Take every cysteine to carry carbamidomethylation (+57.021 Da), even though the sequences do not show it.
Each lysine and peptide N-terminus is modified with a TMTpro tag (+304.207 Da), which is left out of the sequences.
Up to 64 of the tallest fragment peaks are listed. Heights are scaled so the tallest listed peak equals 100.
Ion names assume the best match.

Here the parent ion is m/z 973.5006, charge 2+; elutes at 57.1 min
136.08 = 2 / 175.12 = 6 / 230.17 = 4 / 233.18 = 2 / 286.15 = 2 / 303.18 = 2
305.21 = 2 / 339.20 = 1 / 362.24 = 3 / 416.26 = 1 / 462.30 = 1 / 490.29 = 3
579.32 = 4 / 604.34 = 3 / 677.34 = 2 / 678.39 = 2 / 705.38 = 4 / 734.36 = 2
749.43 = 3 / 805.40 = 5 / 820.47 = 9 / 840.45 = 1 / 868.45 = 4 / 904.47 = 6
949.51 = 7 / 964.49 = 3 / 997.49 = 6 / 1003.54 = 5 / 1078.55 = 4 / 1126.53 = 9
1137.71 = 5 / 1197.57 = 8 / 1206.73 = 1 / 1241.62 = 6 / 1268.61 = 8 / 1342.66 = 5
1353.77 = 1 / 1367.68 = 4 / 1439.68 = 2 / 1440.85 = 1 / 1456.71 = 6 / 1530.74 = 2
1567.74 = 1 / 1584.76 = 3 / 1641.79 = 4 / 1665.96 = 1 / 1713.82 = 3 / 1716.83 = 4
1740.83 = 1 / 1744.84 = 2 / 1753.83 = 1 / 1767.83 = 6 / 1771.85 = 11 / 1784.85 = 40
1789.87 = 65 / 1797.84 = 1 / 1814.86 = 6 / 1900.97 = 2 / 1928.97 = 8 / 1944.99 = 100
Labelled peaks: 1126.53: b7; 820.47: y7; 1197.57: b8; 1268.61: b9; 949.51: y8; 1241.62: y10; 175.12: y1; 997.49: b6; 1456.71: y12; 1342.66: y11; 1078.55: y9; 1367.68: b10; 705.38: b4; 868.45: b5; 579.32: y4; 490.29: b2; 604.34: b3; 362.24: b1; 749.43: y6; 964.49: p-H2O^2; 1584.76: y13; 286.15: y2-NH3; 678.39: y5; 305.21: cleaved tag; 1530.74: b11; 1439.68: y12-NH3; 136.08: imm(Y); 303.18: y2; 462.30: a2; 416.26: y3; 1567.74: y13-NH3; 840.45: a5
Rank 1: GQNTYEEAAVYIQR (prob. 99%)
PTMs: only the fixed ones | Chemical formula: C79[13C]7H133N21[15N]2O28 | Monoisotopic mass: 1944.9866 Da | Mass error: +0.0 ppm | Intensity explained: 30% | Bonds covered: 13 of 13 | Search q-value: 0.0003 | Source protein: Guanine nucleotide-binding protein G(z) subunit alpha (Gnaz, P19627) | Position in protein: 293-306 | Taxon: Rattus norvegicus | Residues whose order the peaks leave open: none

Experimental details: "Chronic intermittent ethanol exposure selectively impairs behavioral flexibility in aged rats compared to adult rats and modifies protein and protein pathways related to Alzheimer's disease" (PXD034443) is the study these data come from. This sample is of Rattus norvegicus origin. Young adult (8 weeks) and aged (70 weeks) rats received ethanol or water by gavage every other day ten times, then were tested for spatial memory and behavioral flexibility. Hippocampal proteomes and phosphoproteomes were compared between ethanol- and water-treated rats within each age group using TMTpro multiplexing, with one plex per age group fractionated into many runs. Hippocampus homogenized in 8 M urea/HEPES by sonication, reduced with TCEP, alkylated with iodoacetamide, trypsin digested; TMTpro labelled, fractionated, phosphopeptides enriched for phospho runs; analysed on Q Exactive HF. Recorded for this sample: material: hippocampus; time: young adult (8 weeks old at start); tmt mix: ethanol gavage and water gavage rats; fraction: 15. The digesting enzyme was trypsin. The instrument used was Q Exactive HF.